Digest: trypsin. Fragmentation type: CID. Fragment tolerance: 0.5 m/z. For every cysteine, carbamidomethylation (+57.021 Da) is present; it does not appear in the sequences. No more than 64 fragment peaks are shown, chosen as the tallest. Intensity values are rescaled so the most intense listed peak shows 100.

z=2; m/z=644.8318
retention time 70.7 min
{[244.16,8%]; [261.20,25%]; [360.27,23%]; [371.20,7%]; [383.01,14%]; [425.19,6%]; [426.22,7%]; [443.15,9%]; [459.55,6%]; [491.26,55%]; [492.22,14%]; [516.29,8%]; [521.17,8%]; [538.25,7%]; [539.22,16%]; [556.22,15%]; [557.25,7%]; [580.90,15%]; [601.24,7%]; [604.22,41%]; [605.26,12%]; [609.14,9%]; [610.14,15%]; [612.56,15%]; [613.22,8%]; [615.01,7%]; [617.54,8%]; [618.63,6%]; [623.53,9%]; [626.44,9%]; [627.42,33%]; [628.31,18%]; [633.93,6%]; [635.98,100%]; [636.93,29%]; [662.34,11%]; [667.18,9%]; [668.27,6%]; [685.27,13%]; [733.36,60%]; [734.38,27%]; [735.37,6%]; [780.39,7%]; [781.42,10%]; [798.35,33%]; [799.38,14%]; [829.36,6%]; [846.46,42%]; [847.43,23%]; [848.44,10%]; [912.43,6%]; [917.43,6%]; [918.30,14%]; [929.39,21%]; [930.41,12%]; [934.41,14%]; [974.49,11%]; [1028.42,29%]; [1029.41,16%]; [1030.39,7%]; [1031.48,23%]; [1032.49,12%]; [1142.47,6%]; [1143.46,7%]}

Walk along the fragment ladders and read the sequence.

Charge 2+ and m/z 644.8318 put the neutral mass of the precursor at 1287.649 Da.

y series, C-terminal residue first, counted from water plus a proton (19.018):
y2 261.20: +242.18 = a gap consistent with E + L/I, or K/Q + N
y3 360.27: +99.07 = V
y4 491.26: +130.99 = M
y5 604.22: +112.96 = L/I
y6 733.36: +129.14 = E
y7 846.46: +113.10 = L/I
y8 974.49: +128.03 = K/Q
y9 1031.48: +56.99 = G
From the last y ion up to MH+: 257.18 = a gap consistent with A + W, or C(+57.02) + P, or E + K/Q, or R + T

b series from the N-terminal end, starting value H+ (1.007):
b 443.15: +442.14 = an unresolved gap
b 556.22: +113.07 = L/I
b 685.27: +129.05 = E
b 798.35: +113.08 = L/I
b 929.39: +131.04 = M
b 1028.42: +99.03 = V
b 1142.47: +114.05 = N
Step from the final b ion to the whole peptide (MH+ - H2O): 128.18 = K/Q

That gives {257.18}G(K/Q)LELMVN(K/Q); these steps do not settle the rest. Read L as L or I.

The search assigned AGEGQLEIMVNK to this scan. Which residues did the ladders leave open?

AGE weighs 257.101, for the gap of 257.18.
Its calculated mass is 1287.649 Da, and the precursor gives 1287.649.

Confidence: 99%
Labelled peaks:
* 244.16 = y2-NH3
* 261.20 = y2
* 360.27 = y3
* 425.19 = b5-H2O
* 426.22 = b5-NH3
* 443.15 = b5
* 491.26 = y4
* 492.22 = y4+i
* 516.29 = y9(2+)
* 538.25 = b6-H2O
* 539.22 = b6-NH3
* 556.22 = b6
* 557.25 = b6+i
* 580.90 = y10(2+)
* 604.22 = y5
* 605.26 = y5+i
* 635.98 = precursor-H2O(2+)
* 667.18 = b7-H2O
* 685.27 = b7
* 733.36 = y6
* 734.38 = y6+i
* 780.39 = b8-H2O
* 781.42 = b8-NH3
* 798.35 = b8
* 799.38 = b8+i
* 829.36 = y7-NH3
* 846.46 = y7
* 847.43 = y7+i
* 912.43 = b9-NH3
* 929.39 = b9
* 930.41 = b9+i
* 974.49 = y8
* 1028.42 = b10
* 1029.41 = b10+i
* 1031.48 = y9
* 1032.49 = y9+i
* 1142.47 = b11
* 1143.46 = y10-NH3